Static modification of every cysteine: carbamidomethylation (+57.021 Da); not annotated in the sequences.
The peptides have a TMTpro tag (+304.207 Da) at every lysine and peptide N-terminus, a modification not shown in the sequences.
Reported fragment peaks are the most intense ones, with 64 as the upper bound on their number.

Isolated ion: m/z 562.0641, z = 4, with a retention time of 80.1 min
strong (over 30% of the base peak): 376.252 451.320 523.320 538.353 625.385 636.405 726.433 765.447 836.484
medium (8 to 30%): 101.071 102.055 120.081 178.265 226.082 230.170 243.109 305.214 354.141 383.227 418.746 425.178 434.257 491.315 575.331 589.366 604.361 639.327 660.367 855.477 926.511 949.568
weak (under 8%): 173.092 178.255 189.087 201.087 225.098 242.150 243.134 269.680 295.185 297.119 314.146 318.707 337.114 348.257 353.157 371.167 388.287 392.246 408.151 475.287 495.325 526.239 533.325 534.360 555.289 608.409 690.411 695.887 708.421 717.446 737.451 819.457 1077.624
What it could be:
- AFLEALQNQAETSSK [99%]
Modifications: only the fixed ones; Elemental formula: C86[13C]14H163N21[15N]4O32; Calculated mass: 2244.2247 Da; Explained intensity: 73%; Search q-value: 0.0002; Source protein: Heat shock protein 75 kDa, mitochondrial (Trap1, Q9CQN1); Location: 184-198; Order taken from the database: N8-Q9
Matched peaks: 101.07 is imm. Q | 102.06 is imm. E | 120.08 is imm. F | 173.09 is int. EA-CO | 189.09 is int. TS | 201.09 is int. EA | 242.15 is int. LQ | 243.11 is int. QN | 243.13 is int. LE | 269.68 is y(2)++ | 305.21 is cleaved tag | 314.15 is int. NQA | 348.26 is a(1) | 371.17 is int. QNQ | 376.25 is b(1) | 451.32 is y(1) | 495.33 is a(2) | 523.32 is b(2) | 538.35 is y(2) | 608.41 is a(3) | 625.39 is y(3) | 636.41 is b(3) | 708.42 is y(4)-H2O | 726.43 is y(4) | 737.45 is a(4) | 765.45 is b(4) | 836.48 is b(5) | 855.48 is y(5) | 926.51 is y(6) | 949.57 is b(6) | 1077.62 is b(7)

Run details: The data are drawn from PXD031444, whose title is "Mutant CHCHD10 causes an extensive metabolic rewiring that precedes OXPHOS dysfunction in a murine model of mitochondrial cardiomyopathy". The material is from Mus musculus. Conditions of this sample: material: heart. Enzyme: trypsin. Spectra were acquired by HCD fragmentation; the instrument was Orbitrap Fusion Lumos.